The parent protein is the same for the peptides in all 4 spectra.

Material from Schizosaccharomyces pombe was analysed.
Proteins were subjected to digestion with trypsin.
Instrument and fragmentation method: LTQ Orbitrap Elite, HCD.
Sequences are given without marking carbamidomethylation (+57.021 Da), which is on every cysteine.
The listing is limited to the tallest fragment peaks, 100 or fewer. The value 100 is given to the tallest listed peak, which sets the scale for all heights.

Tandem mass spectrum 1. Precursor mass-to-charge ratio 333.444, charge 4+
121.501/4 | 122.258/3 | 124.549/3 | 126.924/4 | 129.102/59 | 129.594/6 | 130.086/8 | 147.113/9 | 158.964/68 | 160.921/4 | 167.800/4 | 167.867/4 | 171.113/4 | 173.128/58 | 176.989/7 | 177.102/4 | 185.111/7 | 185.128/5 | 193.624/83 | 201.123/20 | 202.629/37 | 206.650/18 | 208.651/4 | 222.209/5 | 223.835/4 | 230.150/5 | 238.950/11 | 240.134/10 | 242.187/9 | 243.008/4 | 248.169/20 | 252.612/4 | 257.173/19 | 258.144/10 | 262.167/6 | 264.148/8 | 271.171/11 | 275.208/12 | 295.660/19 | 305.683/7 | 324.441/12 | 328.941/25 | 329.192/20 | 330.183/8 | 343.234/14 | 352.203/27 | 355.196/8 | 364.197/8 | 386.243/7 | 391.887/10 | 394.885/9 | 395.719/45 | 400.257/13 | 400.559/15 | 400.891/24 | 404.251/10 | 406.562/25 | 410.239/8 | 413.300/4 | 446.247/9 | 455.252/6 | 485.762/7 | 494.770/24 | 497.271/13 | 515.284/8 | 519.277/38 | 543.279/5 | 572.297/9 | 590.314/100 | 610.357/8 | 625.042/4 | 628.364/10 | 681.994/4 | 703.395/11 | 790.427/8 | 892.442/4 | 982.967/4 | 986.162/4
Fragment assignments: 147.113 [y1], 275.208 [y2], 404.251 [y3], 202.629 [y3++], 519.277 [y4], 590.314 [y5], 295.660 [y5++], 703.395 [y6], 352.203 [y6++], 790.427 [y7], 395.719 [y7++], 264.148 [y7+++], 446.247 [y8++], 494.770 [y9++], 330.183 [y9+++], 406.562 [y11+++], 242.187 [b2], 343.234 [b3], 271.171 [b5++], 628.364 [b6], 129.102 [y1-H2O], 130.086 [y1-NH3], 129.594 [y2-NH3++], 386.243 [y3-H2O], 193.624 [y3-H2O++], 572.297 [y5-H2O], 485.762 [y9-H2O++], 262.167 [b5-H2O++], 610.357 [b6-H2O], 305.683 [b6-H2O++], 455.252 [b9-H2O++], 328.941 [p-H2O++++], 329.192 [p-NH3++++], 173.128 [int. SL-CO], 185.128 [int. LA], 201.123 [int. SL], 230.150 [int. KT], 240.134 [int. EK-H2O], 258.144 [int. EK]
Match: IKTPTSLADEKK
Conf.: 0.99

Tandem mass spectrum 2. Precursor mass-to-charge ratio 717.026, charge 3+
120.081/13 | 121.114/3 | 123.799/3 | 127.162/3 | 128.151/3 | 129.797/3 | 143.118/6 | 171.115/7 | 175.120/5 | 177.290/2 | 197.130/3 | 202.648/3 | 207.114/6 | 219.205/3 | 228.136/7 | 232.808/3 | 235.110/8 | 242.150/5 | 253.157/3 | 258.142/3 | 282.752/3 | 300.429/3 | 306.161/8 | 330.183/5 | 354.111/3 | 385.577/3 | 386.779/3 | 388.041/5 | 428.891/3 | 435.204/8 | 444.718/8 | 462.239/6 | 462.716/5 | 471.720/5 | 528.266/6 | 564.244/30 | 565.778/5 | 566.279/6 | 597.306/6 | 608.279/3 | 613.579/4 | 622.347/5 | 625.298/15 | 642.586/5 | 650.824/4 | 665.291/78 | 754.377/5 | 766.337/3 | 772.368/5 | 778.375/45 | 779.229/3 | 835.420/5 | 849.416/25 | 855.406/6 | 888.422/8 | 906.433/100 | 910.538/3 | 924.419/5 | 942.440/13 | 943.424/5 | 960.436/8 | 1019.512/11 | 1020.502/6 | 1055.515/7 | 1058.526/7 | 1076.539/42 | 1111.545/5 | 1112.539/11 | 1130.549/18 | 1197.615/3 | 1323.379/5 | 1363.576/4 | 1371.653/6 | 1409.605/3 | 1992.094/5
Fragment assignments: 175.120 [y1], 306.161 [y2], 435.204 [y3], 564.244 [y4], 665.291 [y5], 778.375 [y6], 849.416 [y7], 906.433 [y8], 1019.512 [y9], 1076.539 [y10], 235.110 [b2], 462.239 [b4], 625.298 [b5], 772.368 [b6], 960.436 [b8], 1130.549 [b10], 888.422 [y8-H2O], 444.718 [y8-H2O++], 1058.526 [y10-H2O], 754.377 [y14-NH3++], 835.420 [y15-H2O++], 330.183 [b3-H2O], 608.279 [b5-NH3], 855.406 [b7-H2O], 942.440 [b8-H2O], 943.424 [b8-NH3], 1055.515 [b9-H2O], 1112.539 [b10-H2O], 207.114 [a2], 597.306 [a5], 228.136 [int. IN], 242.150 [int. LGA], 258.142 [int. SIG], 120.081 [imm. F]
Match: FSINYFTSIGLGALTEEMR
Conf.: 0.99

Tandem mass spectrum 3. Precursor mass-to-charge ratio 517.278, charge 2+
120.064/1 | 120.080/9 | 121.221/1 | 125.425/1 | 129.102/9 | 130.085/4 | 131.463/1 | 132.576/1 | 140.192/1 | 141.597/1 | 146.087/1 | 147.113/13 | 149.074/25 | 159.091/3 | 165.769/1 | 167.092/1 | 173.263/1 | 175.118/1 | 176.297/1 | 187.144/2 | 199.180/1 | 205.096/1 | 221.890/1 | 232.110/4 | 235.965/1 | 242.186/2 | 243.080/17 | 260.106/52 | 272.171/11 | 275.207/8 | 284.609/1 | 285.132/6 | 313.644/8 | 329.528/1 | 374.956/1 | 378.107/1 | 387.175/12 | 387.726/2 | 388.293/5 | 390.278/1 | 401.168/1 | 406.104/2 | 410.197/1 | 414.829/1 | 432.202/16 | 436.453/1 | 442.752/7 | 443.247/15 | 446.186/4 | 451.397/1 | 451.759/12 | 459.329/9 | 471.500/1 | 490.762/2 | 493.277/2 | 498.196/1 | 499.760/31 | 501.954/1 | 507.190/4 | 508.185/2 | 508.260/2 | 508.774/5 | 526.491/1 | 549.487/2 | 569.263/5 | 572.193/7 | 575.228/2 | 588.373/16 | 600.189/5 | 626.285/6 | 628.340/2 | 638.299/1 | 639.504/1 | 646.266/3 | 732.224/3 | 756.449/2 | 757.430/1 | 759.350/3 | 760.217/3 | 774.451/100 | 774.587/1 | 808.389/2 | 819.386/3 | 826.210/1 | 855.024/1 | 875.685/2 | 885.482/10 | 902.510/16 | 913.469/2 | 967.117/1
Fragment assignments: 147.113 [y1], 275.207 [y2], 388.293 [y3], 459.329 [y4], 588.373 [y5], 774.451 [y6], 387.726 [y6++], 902.510 [y7], 451.759 [y7++], 260.106 [b2], 446.186 [b3], 575.228 [b4], 646.266 [b5], 759.350 [b6], 129.102 [y1-H2O], 130.085 [y1-NH3], 757.430 [y6-NH3], 885.482 [y7-NH3], 442.752 [y7-H2O++], 443.247 [y7-NH3++], 243.080 [b2-NH3], 232.110 [a2], 242.186 [int. LK], 159.091 [imm. W]
Match: MQWEALKK
Conf.: 0.99

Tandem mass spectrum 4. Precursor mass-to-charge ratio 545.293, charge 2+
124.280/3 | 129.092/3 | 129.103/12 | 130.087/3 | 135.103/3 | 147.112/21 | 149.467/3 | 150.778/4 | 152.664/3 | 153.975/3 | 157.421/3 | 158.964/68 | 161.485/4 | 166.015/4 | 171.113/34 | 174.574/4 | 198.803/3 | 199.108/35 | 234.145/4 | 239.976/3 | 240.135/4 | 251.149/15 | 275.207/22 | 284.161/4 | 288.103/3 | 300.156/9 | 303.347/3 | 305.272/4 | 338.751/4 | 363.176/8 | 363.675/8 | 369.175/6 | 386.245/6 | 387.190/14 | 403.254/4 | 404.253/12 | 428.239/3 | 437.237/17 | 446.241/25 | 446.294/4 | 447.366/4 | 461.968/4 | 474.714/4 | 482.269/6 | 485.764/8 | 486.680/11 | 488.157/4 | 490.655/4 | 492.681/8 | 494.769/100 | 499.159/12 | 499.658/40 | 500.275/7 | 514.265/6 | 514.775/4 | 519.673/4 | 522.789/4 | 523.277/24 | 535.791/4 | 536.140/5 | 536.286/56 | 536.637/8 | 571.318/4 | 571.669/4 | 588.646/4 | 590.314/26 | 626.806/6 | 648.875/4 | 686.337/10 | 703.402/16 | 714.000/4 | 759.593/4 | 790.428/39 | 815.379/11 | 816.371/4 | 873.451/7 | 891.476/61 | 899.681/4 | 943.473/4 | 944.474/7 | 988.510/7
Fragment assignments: 147.112 [y1], 275.207 [y2], 404.253 [y3], 590.314 [y5], 703.402 [y6], 790.428 [y7], 891.476 [y8], 446.241 [y8++], 494.769 [y9++], 199.108 [b2], 300.156 [b3], 387.190 [b4], 500.275 [b5], 571.318 [b6], 686.337 [b7], 815.379 [b8], 943.473 [b9], 129.103 [y1-H2O], 130.087 [y1-NH3], 386.245 [y3-H2O], 437.237 [y8-H2O++], 485.764 [y9-H2O++], 369.175 [b4-H2O], 482.269 [b5-H2O], 171.113 [a2], 536.286 [p-H2O++]
Match: TPTSLADEKK
Conf.: 0.99

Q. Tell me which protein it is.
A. Pre-mRNA-splicing factor cwf22 (cwf22, Q9P6R9).

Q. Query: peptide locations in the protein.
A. IKTPTSLADEKK (60-71), TPTSLADEKK (62-71), MQWEALKK (118-125), FSINYFTSIGLGALTEEMR (583-601).

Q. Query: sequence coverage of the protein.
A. 39 out of 887 residues (4%).